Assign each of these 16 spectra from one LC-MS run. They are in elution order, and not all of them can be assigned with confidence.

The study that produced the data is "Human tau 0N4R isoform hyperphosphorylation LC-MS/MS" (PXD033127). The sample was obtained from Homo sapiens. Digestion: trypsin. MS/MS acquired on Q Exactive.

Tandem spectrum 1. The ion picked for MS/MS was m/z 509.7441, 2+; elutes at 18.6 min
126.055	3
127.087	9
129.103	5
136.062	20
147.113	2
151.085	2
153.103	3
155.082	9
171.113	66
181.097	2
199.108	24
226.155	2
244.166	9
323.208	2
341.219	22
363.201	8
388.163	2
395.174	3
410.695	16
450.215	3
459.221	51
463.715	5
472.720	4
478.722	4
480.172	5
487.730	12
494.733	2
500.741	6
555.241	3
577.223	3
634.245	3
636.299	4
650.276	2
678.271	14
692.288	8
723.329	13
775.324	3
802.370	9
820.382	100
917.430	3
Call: TPPSSGEPPK with a sodium ion in place of a proton (+21.982 Da) (unlocalised) [strong, 90%]
Species: Homo sapiens
Ion assignments: y1-H2O+ (129.10), y1+ (147.11), a2+ (171.11), b2-H2O+ (181.10), b2+ (199.11), y2-H2O+ (226.16), y2+ (244.17), y3-H2O+ (323.21), y3+ (341.22), y8++ (410.70), y9-H2O++ (450.22), y9++ (459.22), int PSSGE[+21.9819] (480.17), prec-H2O++ (500.74), int PPSSGE[+21.9819] (577.22), y6+ (636.30), a7+ (650.28), b7+ (678.27), y7+ (723.33), b8+ (775.32), y8-H2O+ (802.37), y8+ (820.38), y9+ (917.43)

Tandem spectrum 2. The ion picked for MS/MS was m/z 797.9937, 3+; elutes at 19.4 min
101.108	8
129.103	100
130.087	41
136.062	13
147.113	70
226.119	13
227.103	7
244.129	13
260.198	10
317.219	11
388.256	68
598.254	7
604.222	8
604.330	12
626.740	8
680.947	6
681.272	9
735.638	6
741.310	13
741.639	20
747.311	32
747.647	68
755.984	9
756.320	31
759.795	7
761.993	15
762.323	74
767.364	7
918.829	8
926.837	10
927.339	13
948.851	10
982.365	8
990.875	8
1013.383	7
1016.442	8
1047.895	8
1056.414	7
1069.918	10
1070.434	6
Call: KDQGGYT[+79.9663]M[+15.9949]HQDQEGDTDAGLK as its M+2 isotope [weak, 60%] / KDQGGY[+79.9663]TM[+15.9949]HQDQEGDTDAGLK as its M+2 isotope [very weak, 20%] / another sequence or form [very weak, 20%]
Positional isomers that this scan does not fully resolve.
Species: Homo sapiens
Ion assignments for the first candidate: a1+ (101.11), y1-H2O+ (129.10), y1-NH3+ (130.09), y1+ (147.11), b2-H2O+ (226.12), b2-NH3+ (227.10), b2+ (244.13), y2+ (260.20), y3+ (317.22), y4+ (388.26), y6+ (604.33)

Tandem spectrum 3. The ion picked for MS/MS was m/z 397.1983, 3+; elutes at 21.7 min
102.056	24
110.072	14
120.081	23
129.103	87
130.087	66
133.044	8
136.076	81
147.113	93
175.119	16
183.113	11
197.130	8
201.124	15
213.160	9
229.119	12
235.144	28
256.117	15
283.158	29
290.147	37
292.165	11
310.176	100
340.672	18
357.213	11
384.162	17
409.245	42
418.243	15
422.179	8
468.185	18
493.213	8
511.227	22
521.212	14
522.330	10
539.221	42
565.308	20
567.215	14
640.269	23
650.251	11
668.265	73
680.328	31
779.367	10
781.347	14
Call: [+57.0215]-TDHGAEIVYK [weak, 55%] / TDH[+57.0215]GAEIVYK [very weak, 15%] / TD[+57.0215]HGAEIVYK [very weak, 5%] / another sequence or form [very weak, 25%]
Positional isomers that this scan does not fully resolve.
Ion assignments for the first candidate: immonium E (102.06), immonium H (110.07), y1-H2O+ (129.10), y1-NH3+ (130.09), immonium Y (136.08), y1+ (147.11), int IV (213.16), y2-H2O+ (292.17), y2+ (310.18), y3+ (409.25), b4+ (468.19), a5+ (511.23), b5-H2O+ (521.21), y4+ (522.33), b5+ (539.22), a6+ (640.27), b6-H2O+ (650.25), b6+ (668.27), b7+ (781.35)

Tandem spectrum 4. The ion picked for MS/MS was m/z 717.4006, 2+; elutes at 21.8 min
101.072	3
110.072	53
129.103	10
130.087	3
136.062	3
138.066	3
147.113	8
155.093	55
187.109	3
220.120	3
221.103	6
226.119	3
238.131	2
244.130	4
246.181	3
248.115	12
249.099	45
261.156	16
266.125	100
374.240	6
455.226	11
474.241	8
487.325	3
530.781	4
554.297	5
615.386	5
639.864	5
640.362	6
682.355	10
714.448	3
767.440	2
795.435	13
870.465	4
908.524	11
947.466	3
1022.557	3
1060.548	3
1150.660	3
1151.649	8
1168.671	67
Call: HQPGGGK[+58.0055]VQIINK [moderate, 70%] / another sequence or form [very weak, 30%]
Ion assignments: immonium Q (101.07), immonium H (110.07), y1-H2O+ (129.10), y1-NH3+ (130.09), y1+ (147.11), int QP (226.12), a2+ (238.13), y2-NH3+ (244.13), b2-H2O+ (248.12), b2-NH3+ (249.10), y2+ (261.16), b2+ (266.13), y3+ (374.24), int PGGGK[+58.0055] (455.23), b9++ (474.24), y4+ (487.33), b10++ (530.78), int PGGGK[+58.0055]V (554.30), y5+ (615.39), y6+ (714.45), b9+ (947.47), b10+ (1060.55), y11-NH3+ (1151.65), y11+ (1168.67)

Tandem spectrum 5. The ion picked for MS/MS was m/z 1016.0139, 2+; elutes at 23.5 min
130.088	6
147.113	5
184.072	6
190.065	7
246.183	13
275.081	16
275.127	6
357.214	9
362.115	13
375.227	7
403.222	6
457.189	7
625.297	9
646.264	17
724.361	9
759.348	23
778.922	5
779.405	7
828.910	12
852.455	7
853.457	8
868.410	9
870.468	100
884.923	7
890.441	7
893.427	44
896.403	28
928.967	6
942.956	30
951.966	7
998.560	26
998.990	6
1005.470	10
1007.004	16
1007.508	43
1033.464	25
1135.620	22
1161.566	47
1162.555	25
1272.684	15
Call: [+57.0215]-C[+57.0215]GSLGNIHHKPGGGQVEVK [moderate, 75%] / another sequence or form [very weak, 25%]
Ion assignments: y1-NH3+ (130.09), y1+ (147.11), a1+ (190.07), y2+ (246.18), b2+ (275.08), int HH (275.13), y3-H2O+ (357.21), b3+ (362.12), y3+ (375.23), int HHK (403.22), b4-H2O+ (457.19), b6+ (646.26), b7+ (759.35), y15++ (778.92), b16++ (828.91), y9-H2O+ (852.46), y9-NH3+ (853.46), a8+ (868.41), y9+ (870.47), b17-NH3++ (884.92), b17++ (893.43), b8+ (896.40), b18++ (942.96), y10+ (998.56), a9+ (1005.47), prec-H2O++ (1007.00), prec-NH3++ (1007.51), b9+ (1033.46), y11+ (1135.62), b10+ (1161.57), y12+ (1272.68)

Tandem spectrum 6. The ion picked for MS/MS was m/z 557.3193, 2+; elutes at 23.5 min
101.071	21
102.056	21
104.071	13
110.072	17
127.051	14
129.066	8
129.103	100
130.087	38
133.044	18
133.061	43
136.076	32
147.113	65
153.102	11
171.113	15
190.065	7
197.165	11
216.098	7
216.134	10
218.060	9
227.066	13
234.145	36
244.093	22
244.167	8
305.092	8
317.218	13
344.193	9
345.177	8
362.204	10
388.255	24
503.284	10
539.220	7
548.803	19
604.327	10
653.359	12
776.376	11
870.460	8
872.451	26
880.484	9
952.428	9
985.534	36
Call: KLDLS[-18.0106]NVQSK [weak, 45%] / KLD[-18.0106]LSNVQSK [weak, 40%] / another sequence or form [very weak, 15%]
Positional isomers that this scan does not fully resolve.
Species: Homo sapiens
Ion assignments for the first candidate: immonium Q (101.07), y1-H2O+ (129.10), y1-NH3+ (130.09), y1+ (147.11), y2-H2O+ (216.13), y2+ (234.15), y3-H2O+ (344.19), y3-NH3+ (345.18), y3+ (362.20), prec-NH3++ (548.80), b6+ (653.36), y8+ (872.45), b8+ (880.48), y9+ (985.53)

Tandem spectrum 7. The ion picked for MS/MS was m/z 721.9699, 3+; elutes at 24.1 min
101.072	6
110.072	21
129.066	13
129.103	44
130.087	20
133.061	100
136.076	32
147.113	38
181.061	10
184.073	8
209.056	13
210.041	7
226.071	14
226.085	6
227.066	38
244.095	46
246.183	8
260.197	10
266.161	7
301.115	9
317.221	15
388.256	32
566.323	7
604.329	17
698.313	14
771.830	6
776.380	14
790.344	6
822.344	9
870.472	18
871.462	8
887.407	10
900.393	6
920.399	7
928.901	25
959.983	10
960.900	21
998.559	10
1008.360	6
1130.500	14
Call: DQGGYTM[+15.9949]HQDQE[-18.0106]GDTDAGLK [weak, 60%] / DQGGYTM[+15.9949]HQD[-18.0106]QEGDTDAGLK [very weak, 25%]
Positional isomers that this scan does not fully resolve.
Species: Homo sapiens
Ion assignments for the first candidate: immonium Q (101.07), immonium H (110.07), int AG (129.07), y1-H2O+ (129.10), y1-NH3+ (130.09), immonium Y (136.08), y1+ (147.11), b2-H2O+ (226.09), b2-NH3+ (227.07), b2+ (244.10), y2+ (260.20), b3+ (301.12), y3+ (317.22), y4+ (388.26), y6+ (604.33), y13++ (698.31), y14++ (771.83), y8+ (776.38), y15++ (822.34), y9+ (887.41), y18++ (960.90), y11+ (1130.50)

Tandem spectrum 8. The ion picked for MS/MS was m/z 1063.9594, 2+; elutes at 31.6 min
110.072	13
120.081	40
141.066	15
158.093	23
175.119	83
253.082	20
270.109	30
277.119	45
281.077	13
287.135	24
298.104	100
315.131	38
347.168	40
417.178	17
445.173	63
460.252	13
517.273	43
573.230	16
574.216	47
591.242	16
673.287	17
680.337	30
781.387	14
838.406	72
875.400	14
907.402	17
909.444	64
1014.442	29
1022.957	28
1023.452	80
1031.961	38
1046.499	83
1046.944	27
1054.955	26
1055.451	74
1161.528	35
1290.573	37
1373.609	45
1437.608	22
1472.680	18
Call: QE[+57.0215]FEVM[+15.9949]EDHAGTYGLGDR [moderate, 65%] / another sequence or form [very weak, 35%]
Ion assignments: immonium H (110.07), immonium F (120.08), y1-NH3+ (158.09), y1+ (175.12), int FE (277.12), a2+ (287.14), b2-NH3+ (298.10), b2+ (315.13), y3+ (347.17), b3-NH3+ (445.17), y4+ (460.25), y5+ (517.27), b4-H2O+ (573.23), b4-NH3+ (574.22), b4+ (591.24), b5-NH3+ (673.29), y6+ (680.34), y7+ (781.39), y8+ (838.41), y9+ (909.44), prec-CH4SO++ (1031.96), y10+ (1046.50), prec-H2O++ (1054.96), prec-NH3++ (1055.45), y11+ (1161.53), y12+ (1290.57), y13-CH4SO+ (1373.61), y13+ (1437.61), y14-CH4SO+ (1472.68)

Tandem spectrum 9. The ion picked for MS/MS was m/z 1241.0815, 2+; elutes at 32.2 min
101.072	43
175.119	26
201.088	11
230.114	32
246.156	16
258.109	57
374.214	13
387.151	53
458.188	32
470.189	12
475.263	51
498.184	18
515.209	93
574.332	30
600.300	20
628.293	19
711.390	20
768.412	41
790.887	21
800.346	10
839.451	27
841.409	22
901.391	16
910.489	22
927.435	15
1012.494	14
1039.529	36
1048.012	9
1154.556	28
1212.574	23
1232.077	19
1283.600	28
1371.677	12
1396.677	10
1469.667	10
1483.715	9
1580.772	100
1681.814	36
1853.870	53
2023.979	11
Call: [+57.0215]-AEEAGIGDTPSLEDEAAGHVTQAR [moderate, 70%] / another sequence or form [very weak, 30%]
Ion assignments: a1+ (101.07), y1+ (175.12), int EA (201.09), a2+ (230.11), y2+ (246.16), b2+ (258.11), y3+ (374.21), b3+ (387.15), b4+ (458.19), y4+ (475.26), b5+ (515.21), y5+ (574.33), a6+ (600.30), b6+ (628.29), y6+ (711.39), y7+ (768.41), y15++ (790.89), b8+ (800.35), y8+ (839.45), y16++ (841.41), b9+ (901.39), y9+ (910.49), y18++ (927.44), y20++ (1012.49), y10+ (1039.53), y21++ (1048.01), y11+ (1154.56), prec-H2O++ (1232.08), y12+ (1283.60), y13+ (1396.68), y14+ (1483.72), y15+ (1580.77), y16+ (1681.81), y18+ (1853.87), y20+ (2023.98)

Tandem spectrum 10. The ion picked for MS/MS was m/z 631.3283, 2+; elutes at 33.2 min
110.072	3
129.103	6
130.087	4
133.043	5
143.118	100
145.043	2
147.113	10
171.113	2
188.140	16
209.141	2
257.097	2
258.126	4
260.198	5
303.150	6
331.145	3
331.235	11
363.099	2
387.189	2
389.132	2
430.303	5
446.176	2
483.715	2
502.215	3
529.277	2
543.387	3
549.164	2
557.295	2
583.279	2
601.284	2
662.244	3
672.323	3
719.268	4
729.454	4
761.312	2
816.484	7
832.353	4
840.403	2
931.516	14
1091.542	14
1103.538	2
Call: [+57.0215]-LC[+57.0215]DSGELVAIK [strong, 85%] / another sequence or form [very weak, 15%]
Mass error: +2.9 ppm | Explained intensity: 80% | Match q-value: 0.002 | Species: Homo sapiens | Order not fixed by the main ion series: G5-E6
Ion assignments: y1-H2O+ (129.10), y1-NH3+ (130.09), immonium C(cam) (133.04), a1+ (143.12), y1+ (147.11), b1+ (171.11), y2+ (260.20), a2+ (303.15), b2+ (331.15), y3+ (331.24), int C[+57.0215]DS (363.10), int SGEL (387.19), int DSGE (389.13), y4+ (430.30), b3+ (446.18), y5+ (543.39), b6+ (719.27), y7+ (729.45), y8+ (816.48), b7+ (832.35), y9+ (931.52), y10+ (1091.54)

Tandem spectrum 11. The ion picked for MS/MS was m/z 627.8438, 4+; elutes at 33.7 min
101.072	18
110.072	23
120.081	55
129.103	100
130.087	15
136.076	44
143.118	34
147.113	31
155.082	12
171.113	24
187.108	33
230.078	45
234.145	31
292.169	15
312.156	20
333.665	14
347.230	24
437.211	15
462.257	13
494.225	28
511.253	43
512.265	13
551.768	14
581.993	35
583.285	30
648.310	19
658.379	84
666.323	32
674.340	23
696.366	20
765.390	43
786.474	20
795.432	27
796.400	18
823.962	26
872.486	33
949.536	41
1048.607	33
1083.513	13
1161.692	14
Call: DNIK[+58.0055]HVPGGGSVQIVYKPVDLSK [moderate, 70%] / another sequence or form [very weak, 30%]
Ion assignments: immonium Q (101.07), immonium H (110.07), y1-H2O+ (129.10), y1-NH3+ (130.09), immonium Y (136.08), y1+ (147.11), int PG (155.08), int SV (187.11), b2+ (230.08), y2+ (234.15), int YK (292.17), int PVD (312.16), b5++ (333.67), y3+ (347.23), y4+ (462.26), b4-H2O+ (511.25), b11-H2O++ (551.77), y17+++ (581.99), b5-H2O+ (648.31), y6+ (658.38), b5+ (666.32), b13++ (674.34), b6+ (765.39), y7+ (786.47), y16++ (823.96), y17++ (872.49), y8+ (949.54), y9+ (1048.61), y10+ (1161.69)

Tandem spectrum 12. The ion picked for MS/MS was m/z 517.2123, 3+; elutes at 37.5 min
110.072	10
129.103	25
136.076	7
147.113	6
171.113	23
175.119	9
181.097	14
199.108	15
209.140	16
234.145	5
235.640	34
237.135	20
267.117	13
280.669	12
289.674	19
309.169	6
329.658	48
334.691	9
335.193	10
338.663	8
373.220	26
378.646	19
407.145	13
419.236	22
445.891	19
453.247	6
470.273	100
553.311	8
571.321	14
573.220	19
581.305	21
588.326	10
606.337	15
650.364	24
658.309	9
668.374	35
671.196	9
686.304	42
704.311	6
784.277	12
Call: S[+79.9663]RT[+79.9663]PS[+79.9663]LPTPPTR [strong, 95%]
Mass error: +0.7 ppm | Explained intensity: 47% | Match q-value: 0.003 | Species: Homo sapiens | Order not fixed by the main ion series: S1-L6, P10-T11
Ion assignments: int PT-CO (171.11), y1+ (175.12), int PT-H2O (181.10), int PT (199.11), y4++ (235.64), y6++ (334.69), y3+ (373.22), b3-H3PO4+ (407.15), y4-NH3+ (453.25), y4+ (470.27), y5-H2O+ (553.31), y5+ (571.32), y6-H2O+ (650.36), y6+ (668.37), b5-H3PO4+ (671.20), b6-H3PO4+ (784.28)

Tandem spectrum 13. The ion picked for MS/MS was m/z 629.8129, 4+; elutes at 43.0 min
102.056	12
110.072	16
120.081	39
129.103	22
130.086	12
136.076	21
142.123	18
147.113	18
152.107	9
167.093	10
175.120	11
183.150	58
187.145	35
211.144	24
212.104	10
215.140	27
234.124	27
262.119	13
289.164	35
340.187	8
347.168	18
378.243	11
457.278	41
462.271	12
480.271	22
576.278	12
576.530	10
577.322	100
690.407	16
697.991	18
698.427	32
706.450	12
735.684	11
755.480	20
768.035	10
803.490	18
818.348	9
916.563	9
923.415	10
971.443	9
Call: LTPLEAC[+57.0215]AH[+57.0215]SFFDELRDPNVK [very weak, 15%] / LTPLEAC[+57.0215]AHSFFDELRD[+57.0215]PNVK [very weak, 5%] / LTPLEAC[+57.0215]AHSFFD[+57.0215]ELRDPNVK [very weak, 5%] / another sequence or form [moderate, 75%]
Positional isomers that this scan does not fully resolve.
Ion assignments for the first candidate: immonium E (102.06), immonium H (110.07), immonium F (120.08), y1-H2O+ (129.10), y1-NH3+ (130.09), y1+ (147.11), a2+ (187.15), b2+ (215.14), int PLE (340.19), y4+ (457.28), y19++++ (576.28), y19++++ 13C (576.53), y17+++ (697.99), y18+++ (735.68), y19+++ (768.04)

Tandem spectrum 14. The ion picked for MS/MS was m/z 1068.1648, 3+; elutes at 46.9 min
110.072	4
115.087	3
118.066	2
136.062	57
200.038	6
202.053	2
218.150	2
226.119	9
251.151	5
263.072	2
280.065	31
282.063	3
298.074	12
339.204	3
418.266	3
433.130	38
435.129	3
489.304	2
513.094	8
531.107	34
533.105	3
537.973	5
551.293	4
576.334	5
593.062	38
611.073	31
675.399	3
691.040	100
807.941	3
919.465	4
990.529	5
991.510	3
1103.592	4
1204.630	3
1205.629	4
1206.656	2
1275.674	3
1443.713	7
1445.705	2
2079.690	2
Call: LSNVSSTGSIDM[+15.9949]VDS[+79.9663]PQLATLADEVSASLAK [weak, 40%] / LSNVS[+79.9663]STGSIDM[+15.9949]VDSPQLATLADEVSASLAK [very weak, 10%] / LSNVSS[+79.9663]TGSIDM[+15.9949]VDSPQLATLADEVSASLAK [very weak, 10%] / LS[+79.9663]NVSSTGSIDM[+15.9949]VDSPQLATLADEVSASLAK [very weak, 10%] / another sequence or form [very weak, 30%]
Positional isomers that this scan does not fully resolve.
Ion assignments for the first candidate: y2+ (218.15), y4+ (418.27), y5+ (489.30), y6+ (576.33), y7+ (675.40), y9+ (919.47), y10+ (990.53), y11+ (1103.59), y12+ (1204.63), y12+ 13C (1205.63), y13+ (1275.67)

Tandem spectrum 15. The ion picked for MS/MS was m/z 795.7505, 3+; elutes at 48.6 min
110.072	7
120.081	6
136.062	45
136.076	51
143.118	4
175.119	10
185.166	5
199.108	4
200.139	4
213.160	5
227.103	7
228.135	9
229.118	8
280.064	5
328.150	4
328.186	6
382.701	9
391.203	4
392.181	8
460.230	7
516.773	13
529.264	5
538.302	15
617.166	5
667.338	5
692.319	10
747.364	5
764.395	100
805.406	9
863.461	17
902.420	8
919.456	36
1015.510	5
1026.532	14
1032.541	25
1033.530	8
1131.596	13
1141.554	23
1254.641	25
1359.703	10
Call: [+57.0215]-KDEVYLNLVLDYVPETVYR [very weak, 25%] / KDE[+57.0215]VYLNLVLDYVPETVYR [very weak, 20%] / K[+57.0215]DEVYLNLVLDYVPETVYR [very weak, 20%] / KD[+57.0215]EVYLNLVLDYVPETVYR [very weak, 10%] / another sequence or form [very weak, 25%]
Positional isomers that this scan does not fully resolve.
Ion assignments for the first candidate: immonium Y (136.08), y1+ (175.12), int LV-CO (185.17), int PE-CO (199.11), int LN-CO (200.14), int LV (213.16), int PE (227.10), int LN (228.14), int EV (229.12), int PET (328.15), int VLD (328.19), y6++ (382.70), int EVY (392.18), b7++ (460.23), b8++ (516.77), b4+ (529.26), y4+ (538.30), y5+ (667.34), b5+ (692.32), y6-NH3+ (747.36), y6+ (764.40), b6+ (805.41), y7+ (863.46), b7-NH3+ (902.42), b7+ (919.46), b8-NH3+ (1015.51), y8+ (1026.53), b8+ (1032.54), b9+ (1131.60), y9+ (1141.55), y10+ (1254.64), b11+ (1359.70)

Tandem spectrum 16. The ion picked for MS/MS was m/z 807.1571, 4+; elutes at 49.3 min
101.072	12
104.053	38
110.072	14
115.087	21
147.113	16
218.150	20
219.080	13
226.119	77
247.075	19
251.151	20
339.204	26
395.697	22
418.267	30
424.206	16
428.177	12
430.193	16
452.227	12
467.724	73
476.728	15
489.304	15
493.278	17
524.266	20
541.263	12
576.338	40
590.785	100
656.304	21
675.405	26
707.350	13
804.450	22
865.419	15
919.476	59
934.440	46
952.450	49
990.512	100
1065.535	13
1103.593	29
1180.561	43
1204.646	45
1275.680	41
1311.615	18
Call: HLSNVS[-18.0106]STGSIDMVDSPQLATLADEVSASLAK [very weak, 30%] / HLSNVSS[-18.0106]TGSIDMVDSPQLATLADEVSASLAK [very weak, 30%] / HLSNVSSTGS[-18.0106]IDMVDSPQLATLADEVSASLAK [very weak, 15%] / HLSNVSST[-18.0106]GSIDMVDSPQLATLADEVSASLAK [very weak, 10%] / another sequence or form [very weak, 15%]
Positional isomers that this scan does not fully resolve.
Species: Homo sapiens
Ion assignments for the first candidate: immonium Q (101.07), immonium M (104.05), immonium H (110.07), y1+ (147.11), y2+ (218.15), int DM-CO (219.08), int PQ (226.12), int DM (247.08), b2+ (251.15), int PQL (339.20), b8-H2O++ (395.70), y4+ (418.27), b9-H2O++ (424.21), int DSPQ (428.18), b4+ (452.23), b10-H2O++ (467.72), b10++ (476.73), y5+ (489.30), b11-H2O++ (524.27), y6+ (576.34), b12++ (590.79), b13++ (656.30), y7+ (675.41), b7+ (707.35), y8+ (804.45), b9+ (865.42), y9+ (919.48), b10-H2O+ (934.44), b10+ (952.45), y10+ (990.51), b11+ (1065.54), y11+ (1103.59), b12+ (1180.56), y12+ (1204.65), y13+ (1275.68), b13+ (1311.62)